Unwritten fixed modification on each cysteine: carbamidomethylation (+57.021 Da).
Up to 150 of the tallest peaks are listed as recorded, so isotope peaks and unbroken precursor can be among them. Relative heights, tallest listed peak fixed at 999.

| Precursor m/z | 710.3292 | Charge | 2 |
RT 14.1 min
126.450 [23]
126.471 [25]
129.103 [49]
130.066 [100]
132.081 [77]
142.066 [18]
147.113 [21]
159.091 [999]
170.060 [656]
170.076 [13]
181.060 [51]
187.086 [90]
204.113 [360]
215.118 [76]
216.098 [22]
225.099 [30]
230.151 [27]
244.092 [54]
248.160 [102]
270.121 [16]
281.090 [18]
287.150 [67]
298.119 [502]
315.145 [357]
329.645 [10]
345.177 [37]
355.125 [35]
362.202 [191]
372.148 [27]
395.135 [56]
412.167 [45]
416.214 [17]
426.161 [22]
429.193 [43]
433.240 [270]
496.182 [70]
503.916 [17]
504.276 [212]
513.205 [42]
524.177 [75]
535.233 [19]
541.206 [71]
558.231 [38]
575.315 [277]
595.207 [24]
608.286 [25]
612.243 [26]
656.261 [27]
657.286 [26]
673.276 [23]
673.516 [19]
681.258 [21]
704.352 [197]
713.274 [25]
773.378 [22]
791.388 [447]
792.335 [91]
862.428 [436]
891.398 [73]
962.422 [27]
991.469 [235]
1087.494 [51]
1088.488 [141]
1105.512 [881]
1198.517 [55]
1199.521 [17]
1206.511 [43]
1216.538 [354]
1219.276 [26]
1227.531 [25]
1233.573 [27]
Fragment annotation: [(147.113, "y1"), (248.160, "y2"), (362.202, "y3"), (433.240, "y4"), (504.276, "y5"), (575.315, "y6"), (704.352, "y7"), (791.388, "y8"), (862.428, "y9"), (991.469, "y10"), (1105.512, "y11"), (1233.573, "y12"), (315.145, "b2"), (558.231, "b4"), (129.103, "y1-18"), (230.151, "y2-18"), (345.177, "y3-17"), (416.214, "y4-17"), (773.378, "y8-18"), (1087.494, "y11-18"), (1088.488, "y11-17"), (1216.538, "y12-17"), (608.286, "y12-18^2"), (298.119, "b2-17"), (541.206, "b4-17"), (612.243, "b5-17"), (287.150, "a2"), (216.098, "NT internal"), (244.092, "NE internal"), (159.091, "imm(W)")]
Peptide: WQNEASEAAANTK (confidence 99%)
Mass error: +0.9 ppm | Explained intensity: 71% | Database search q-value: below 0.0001 | Organism: Sordaria macrospora

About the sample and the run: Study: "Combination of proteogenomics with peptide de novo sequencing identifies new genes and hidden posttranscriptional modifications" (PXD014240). The origin of the sample is Sordaria macrospora. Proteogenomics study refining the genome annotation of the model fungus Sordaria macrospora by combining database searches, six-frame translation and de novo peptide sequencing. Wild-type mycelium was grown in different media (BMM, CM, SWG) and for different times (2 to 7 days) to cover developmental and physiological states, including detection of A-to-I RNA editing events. Experimental condition: strain: R19027 (wild type); genotype: wild type; genome: PRJNA391581; material: mycelium; time: 7 days; medium: BMM liquid medium; method: trypsin digestion, pH 8. Proteins were cut into peptides with trypsin.